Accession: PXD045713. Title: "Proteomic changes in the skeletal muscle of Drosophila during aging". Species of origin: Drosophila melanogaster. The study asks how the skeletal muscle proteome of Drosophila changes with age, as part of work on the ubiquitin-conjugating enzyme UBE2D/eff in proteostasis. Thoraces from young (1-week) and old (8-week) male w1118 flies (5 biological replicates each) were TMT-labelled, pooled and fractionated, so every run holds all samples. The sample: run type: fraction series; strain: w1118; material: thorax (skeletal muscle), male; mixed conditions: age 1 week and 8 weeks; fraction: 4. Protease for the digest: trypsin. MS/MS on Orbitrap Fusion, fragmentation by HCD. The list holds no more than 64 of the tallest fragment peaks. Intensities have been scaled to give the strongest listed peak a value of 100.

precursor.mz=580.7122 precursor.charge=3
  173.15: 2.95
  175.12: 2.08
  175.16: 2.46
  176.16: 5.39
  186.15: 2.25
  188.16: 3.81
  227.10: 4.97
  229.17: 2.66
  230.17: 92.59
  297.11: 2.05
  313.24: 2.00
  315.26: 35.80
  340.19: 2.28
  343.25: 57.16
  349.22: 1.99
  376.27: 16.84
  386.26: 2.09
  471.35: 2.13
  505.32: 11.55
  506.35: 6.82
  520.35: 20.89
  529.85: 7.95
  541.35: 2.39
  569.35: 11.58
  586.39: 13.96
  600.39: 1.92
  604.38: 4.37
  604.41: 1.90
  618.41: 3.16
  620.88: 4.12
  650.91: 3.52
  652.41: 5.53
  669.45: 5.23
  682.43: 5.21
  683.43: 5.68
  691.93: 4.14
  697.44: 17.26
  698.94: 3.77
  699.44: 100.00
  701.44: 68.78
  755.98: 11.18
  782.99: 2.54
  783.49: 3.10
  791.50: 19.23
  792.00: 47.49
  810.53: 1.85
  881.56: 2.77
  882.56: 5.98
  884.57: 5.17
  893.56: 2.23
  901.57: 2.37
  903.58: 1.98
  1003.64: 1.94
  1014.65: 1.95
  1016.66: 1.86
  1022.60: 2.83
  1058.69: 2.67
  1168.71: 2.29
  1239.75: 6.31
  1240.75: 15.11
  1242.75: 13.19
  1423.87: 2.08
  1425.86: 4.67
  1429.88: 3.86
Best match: (tmt)-LPELK(tmt)PVEK(tmt)
Est. probability: 99%
Other candidates: none
Mods: a TMT 6/10/11-plex tag on the N-terminus, a TMT 6/10/11-plex tag on K5 and a TMT 6/10/11-plex tag on K9
Formula: C73[13C]12H145N14[15N]3O20
Calculated monoisotopic mass: 1739.1165 Da
Error: -1.0 ppm
Matched intensity: 69%
Cleavages seen: 8 of 8
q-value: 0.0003
Fragment annotation: int PE = 227.10 | tag ion = 230.17 | a1 = 315.26 | int PEL = 340.19 | b1 = 343.25 | y1 = 376.27 | int LK(tmt) = 471.35 | y2 = 505.32 | b5²⁺ = 520.35 | y5²⁺ = 529.85 | a3 = 541.35 | b3 = 569.35 | y6²⁺ = 586.39 | int ELK(tmt) = 600.39 | y3 = 604.38 | b7²⁺ = 618.41 | y7²⁺ = 650.91 | b4 = 682.43 | y4-H2O = 683.43 | int PELK(tmt) = 697.44 | y8²⁺ = 699.44 | y4 = 701.44 | int PELK(tmt)PV = 893.56 | y5 = 1058.69